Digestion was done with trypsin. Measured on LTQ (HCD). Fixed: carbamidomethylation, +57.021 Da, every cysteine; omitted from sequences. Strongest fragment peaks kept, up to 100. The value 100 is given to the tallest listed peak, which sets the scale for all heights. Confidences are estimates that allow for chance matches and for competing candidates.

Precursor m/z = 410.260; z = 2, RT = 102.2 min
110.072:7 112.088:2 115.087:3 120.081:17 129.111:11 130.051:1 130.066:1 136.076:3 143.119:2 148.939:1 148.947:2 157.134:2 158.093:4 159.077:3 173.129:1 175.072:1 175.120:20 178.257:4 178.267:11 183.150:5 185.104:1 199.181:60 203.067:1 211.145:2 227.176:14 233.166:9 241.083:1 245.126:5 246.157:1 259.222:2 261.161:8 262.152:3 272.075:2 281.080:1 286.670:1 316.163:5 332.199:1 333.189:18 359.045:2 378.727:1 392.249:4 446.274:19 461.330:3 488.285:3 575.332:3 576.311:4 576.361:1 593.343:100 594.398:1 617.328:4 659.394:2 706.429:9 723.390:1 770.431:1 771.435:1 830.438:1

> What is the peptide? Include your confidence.
LIFLASR
Reliability: fairly high, 90%
Runners-up: LLFLASR (very low, 10%)
Mass alone cannot separate the I and L versions.

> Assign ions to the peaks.
112.088 is R-NH3 immonium; 120.081 is F immonium; 158.093 is y1-NH3; 159.077 is internal-AS; 175.120 is y1; 199.181 is a2; 227.176 is b2; 233.166 is internal-IF-CO; 245.126 is y2-NH3; 261.161 is internal-IF; 262.152 is y2; 316.163 is y3-NH3; 332.199 is internal-FLA; 333.189 is y3; 446.274 is y4; 575.332 is y5-H2O; 576.311 is y5-NH3; 593.343 is y5; 706.429 is y6

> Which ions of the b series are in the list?
b2.

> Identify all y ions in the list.
y1, y2, y3, y4, y5 and y6.